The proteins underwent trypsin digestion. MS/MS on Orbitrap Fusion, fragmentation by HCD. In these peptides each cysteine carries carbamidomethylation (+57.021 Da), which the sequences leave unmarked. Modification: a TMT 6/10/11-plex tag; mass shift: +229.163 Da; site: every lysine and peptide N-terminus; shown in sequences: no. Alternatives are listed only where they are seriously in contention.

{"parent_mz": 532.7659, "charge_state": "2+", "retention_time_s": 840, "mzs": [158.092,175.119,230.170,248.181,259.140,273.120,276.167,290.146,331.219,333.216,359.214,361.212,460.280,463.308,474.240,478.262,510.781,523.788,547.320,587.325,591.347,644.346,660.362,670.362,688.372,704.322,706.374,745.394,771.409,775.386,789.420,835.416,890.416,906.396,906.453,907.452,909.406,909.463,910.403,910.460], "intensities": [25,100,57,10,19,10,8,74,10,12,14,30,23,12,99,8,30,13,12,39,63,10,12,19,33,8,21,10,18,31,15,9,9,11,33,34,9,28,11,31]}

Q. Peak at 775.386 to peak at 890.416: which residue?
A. The spacing comes out at 115.030. That corresponds to aspartate (D), residue mass 115.027.

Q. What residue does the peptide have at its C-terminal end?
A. Arginine, R.

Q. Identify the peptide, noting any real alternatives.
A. MVAEDDR
Estimated probability: 98%

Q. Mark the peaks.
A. 175.12 -> y1 +R | 290.15 -> y2 +D | 704.32 -> y6 | 361.21 -> b1 +M | 460.28 -> b2 +V | 660.36 -> b4 +AE | 775.39 -> b5 +D | 890.42 -> b6 +D | 158.09 -> y1-17 | 273.12 -> y2-17 | 333.22 -> a1 | 230.17 -> cleaved tag
Probably mixed in: EDITTTR (2+), giving 276.17 -> y2 | 474.24 -> b2 | 478.26 -> y4 | 587.33 -> b3 | 591.35 -> y5 | 688.37 -> b4 | 706.37 -> y6 | 789.42 -> b5